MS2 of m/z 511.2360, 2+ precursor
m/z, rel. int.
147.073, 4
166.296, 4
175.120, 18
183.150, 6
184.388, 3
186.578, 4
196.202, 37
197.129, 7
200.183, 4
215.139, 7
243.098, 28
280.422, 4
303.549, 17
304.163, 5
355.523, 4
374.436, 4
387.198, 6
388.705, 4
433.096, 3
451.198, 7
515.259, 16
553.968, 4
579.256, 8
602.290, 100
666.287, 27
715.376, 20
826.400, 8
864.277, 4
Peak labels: 602.290 = y5-CH4SO; 243.098 = b2; 666.287 = y5; 715.376 = y6-CH4SO; 175.120 = y1; 515.259 = y4-CH4SO; 579.256 = y4; 451.198 = y3; 387.198 = y3-CH4SO; 304.163 = y2
Candidates, best first:
1. (ac)-AELSQM(ox)ER [99%]
Elemental formula: C40H68N12O17S; Calculated mass: 1020.4546 Da; Precursor error: +2.8 ppm; Explained intensity: 65%; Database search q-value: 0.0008; Observed mass: 1020.457 Da; Residues the ladder does not order: A1-E2

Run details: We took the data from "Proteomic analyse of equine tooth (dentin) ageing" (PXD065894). This one is from Equus caballus. Sample conditions: material: dentin. Enzymatic digestion was performed using trypsin. Instrument used: Q Exactive HF.